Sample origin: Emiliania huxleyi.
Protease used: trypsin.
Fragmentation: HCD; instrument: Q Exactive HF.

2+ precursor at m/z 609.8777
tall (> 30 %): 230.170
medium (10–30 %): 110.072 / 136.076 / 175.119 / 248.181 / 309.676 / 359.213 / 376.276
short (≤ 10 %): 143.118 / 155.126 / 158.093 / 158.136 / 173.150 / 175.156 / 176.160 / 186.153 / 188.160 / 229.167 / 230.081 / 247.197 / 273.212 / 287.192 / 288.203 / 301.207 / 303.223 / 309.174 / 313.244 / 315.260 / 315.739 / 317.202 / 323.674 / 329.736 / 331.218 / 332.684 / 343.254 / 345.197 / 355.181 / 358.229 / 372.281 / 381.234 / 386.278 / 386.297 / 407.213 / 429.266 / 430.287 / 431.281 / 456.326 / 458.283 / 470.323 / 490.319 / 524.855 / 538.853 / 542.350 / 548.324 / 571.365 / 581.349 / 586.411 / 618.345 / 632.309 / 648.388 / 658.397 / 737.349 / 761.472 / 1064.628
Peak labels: y1 376.276, y2 490.319, y4 648.388, y5 761.472, b1 359.213, b2 458.283, b3 571.365, b4 658.397, a1 331.218, a2 430.287, intact tag 230.170
Proposed peptides: {"(tmt)-EVLSANK(tmt)": "98%"}
Modified residues: a TMT 6/10/11-plex tag on the N-terminus and a TMT 6/10/11-plex tag on K7
Formula: C48[13C]8H97N11[15N]2O16
Theoretical neutral mass: 1217.7385 Da
Share of listed intensity explained: 41%
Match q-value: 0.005
Precursor neutral mass: 1217.741 Da
Residues the ladder does not order: none